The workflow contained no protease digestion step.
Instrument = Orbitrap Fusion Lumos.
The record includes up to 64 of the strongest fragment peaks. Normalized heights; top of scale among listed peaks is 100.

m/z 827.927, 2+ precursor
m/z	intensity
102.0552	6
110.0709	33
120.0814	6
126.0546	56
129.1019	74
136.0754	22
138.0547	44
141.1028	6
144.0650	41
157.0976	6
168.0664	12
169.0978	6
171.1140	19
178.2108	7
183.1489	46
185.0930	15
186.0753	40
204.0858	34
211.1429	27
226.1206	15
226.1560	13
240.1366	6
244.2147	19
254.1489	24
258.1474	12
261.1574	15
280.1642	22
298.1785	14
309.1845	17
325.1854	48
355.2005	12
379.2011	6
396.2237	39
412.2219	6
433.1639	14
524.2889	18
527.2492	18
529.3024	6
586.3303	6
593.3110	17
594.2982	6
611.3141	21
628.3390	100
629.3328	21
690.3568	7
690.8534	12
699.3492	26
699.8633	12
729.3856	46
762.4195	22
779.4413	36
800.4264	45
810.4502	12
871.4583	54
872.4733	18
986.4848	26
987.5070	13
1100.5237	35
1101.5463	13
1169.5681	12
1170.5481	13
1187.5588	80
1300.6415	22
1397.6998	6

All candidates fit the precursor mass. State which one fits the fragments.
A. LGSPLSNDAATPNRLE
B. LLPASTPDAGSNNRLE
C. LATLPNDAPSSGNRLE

A, i.e. LGSPLSNDAATPNRLE.

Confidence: near certain, 99%
Matched peaks: 102.06 -> imm E | 171.11 -> b2+ | 240.14 -> b3-H2O+ | 258.15 -> b3+ | 355.20 -> b4+ | 611.31 -> y5-NH3+ | 628.34 -> y5+ | 690.36 -> y13-H2O++ | 699.35 -> y13++ | 729.39 -> y6+ | 800.43 -> y7+ | 871.46 -> y8+ | 986.48 -> y9+ | 1100.52 -> y10+ | 1169.57 -> y11-H2O+ | 1170.55 -> y11-NH3+ | 1187.56 -> y11+ | 1300.64 -> y12+ | 1397.70 -> y13+